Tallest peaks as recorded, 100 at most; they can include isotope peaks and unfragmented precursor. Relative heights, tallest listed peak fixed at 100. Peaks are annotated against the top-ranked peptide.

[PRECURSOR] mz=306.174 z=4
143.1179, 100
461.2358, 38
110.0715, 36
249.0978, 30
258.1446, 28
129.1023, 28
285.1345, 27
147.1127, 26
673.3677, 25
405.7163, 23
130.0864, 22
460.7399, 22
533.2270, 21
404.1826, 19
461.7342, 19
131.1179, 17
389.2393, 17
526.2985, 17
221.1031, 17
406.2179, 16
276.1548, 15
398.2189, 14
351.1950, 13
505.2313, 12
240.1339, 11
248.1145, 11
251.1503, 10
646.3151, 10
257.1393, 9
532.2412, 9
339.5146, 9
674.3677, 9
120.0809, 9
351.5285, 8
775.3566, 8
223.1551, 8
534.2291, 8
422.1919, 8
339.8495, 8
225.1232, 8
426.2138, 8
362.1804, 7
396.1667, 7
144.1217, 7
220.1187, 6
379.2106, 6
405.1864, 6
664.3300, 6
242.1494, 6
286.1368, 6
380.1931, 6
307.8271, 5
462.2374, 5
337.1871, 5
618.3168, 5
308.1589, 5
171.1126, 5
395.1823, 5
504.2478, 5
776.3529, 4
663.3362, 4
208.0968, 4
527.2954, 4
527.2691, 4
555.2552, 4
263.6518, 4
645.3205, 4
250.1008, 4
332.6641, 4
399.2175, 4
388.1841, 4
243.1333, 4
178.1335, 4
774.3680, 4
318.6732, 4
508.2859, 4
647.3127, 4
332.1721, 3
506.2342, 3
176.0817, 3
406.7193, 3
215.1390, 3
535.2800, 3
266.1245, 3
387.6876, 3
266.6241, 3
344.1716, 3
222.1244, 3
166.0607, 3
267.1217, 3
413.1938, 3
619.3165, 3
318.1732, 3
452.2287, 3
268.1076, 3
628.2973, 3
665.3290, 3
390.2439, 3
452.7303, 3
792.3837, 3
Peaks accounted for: immonium H (110.07); immonium F (120.08); y1-H2O (129.10); y1-NH3 (130.09); a2 (143.12); a2 isotope (144.12); y1 (147.11); b2 (171.11); IE-CO internal (215.14); HI-CO internal (223.16); IE-H2O internal (225.12); LQ internal (242.15); IE internal (243.13); HI internal (251.15); HF-CO internal (257.14); y2-H2O (258.14); y4++ (263.65); QH internal (266.12); y2 (276.15); HF internal (285.13); HF internal isotope (286.14); y5++ (337.19); y8+++ (351.20); y8+++ isotope (351.53); HIE-H2O internal (362.18); LQH internal (379.21); HIE internal (380.19); y3 (389.24); y3 isotope (390.24); FHI internal (398.22); y6++ (405.72); y6++ isotope (406.22); y6++ 2nd isotope (406.72); QHF internal (413.19); HFH internal (422.19); y7-H2O++ (460.74); y7-NH3++ (461.24); y7-NH3++ isotope (461.73); y7-NH3++ 2nd isotope (462.24); y4-H2O (508.29); y4 (526.30); HFHI internal (535.28); y5 (673.37); y5 isotope (674.37)
Best match: GILQHFHIEK 0.99
Mods: none
Elemental formula: C57H88N16O14
Monoisotopic mass: 1220.6666 Da
Intensity explained: 64%
From protein: Chordin-like protein 1 (CHRDL1, Q9BU40)
Taxon: Homo sapiens
Precursor neutral mass: 1220.667 Da

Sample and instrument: Species: Homo sapiens. Digestion of the proteins employed trypsin. The fragmentation method was HCD.